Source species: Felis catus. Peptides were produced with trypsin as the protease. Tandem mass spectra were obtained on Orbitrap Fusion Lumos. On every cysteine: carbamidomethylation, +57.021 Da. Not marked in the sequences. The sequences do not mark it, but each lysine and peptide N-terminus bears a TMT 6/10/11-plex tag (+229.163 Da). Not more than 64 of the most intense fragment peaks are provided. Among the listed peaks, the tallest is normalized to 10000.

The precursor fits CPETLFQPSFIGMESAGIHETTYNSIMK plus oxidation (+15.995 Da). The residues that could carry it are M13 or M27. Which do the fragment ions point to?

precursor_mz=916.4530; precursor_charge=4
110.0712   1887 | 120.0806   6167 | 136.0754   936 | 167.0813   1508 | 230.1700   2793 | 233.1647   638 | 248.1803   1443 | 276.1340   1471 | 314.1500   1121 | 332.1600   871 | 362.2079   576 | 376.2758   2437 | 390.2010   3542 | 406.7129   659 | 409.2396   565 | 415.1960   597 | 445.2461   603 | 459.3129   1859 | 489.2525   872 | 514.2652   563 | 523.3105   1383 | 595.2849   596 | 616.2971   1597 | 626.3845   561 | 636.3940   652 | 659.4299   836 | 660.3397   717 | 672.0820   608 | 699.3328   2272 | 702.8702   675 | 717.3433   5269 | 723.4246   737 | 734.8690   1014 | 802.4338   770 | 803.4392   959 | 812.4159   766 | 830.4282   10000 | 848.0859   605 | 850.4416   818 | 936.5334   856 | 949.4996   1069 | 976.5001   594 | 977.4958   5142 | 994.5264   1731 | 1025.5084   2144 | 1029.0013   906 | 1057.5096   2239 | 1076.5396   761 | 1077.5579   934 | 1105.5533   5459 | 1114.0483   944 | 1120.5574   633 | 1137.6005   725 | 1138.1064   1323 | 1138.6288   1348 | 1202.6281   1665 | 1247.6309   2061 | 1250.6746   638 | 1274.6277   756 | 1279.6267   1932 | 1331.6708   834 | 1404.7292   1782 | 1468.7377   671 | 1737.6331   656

Looking at y2 at 523.3105, y10^2+ at 734.8690 and y9 at 1331.6708, the match is with M27, not with M13. The modification sits at M27, so the peptide is CPETLFQPSFIGMESAGIHETTYNSIM[+15.9949]K.

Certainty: 0.99
What each peak is:
110.0712,Imm-H
120.0806,Imm-F
136.0754,Imm-Y
230.1700,whole tag
276.1340,internal FQ
314.1500,internal PSF-H2O
332.1600,internal PSF
362.2079,a1
376.2758,y1
390.2010,b1
445.2461,internal PSFI
459.3129,y2-CH4SO
523.3105,y2
616.2971,b3
636.3940,y3
659.4299,y4-CH4SO
699.3328,b4-H2O
702.8702,y10-CH4SO^2+
717.3433,b4
723.4246,y4
734.8690,y10^2+
802.4338,a5
812.4159,b5-H2O
830.4282,b5
936.5334,y6-CH4SO
949.4996,a6
977.4958,b6
1025.5084,y17-CH4SO^2+
1029.0013,y16^2+
1057.5096,y17^2+
1077.5579,a7
1105.5533,b7
1114.0483,y18^2+
1138.6288,y8-CH4SO
1247.6309,y21-CH4SO^2+
1279.6267,y21^2+
1331.6708,y9
1404.7292,y10-CH4SO
1468.7377,y10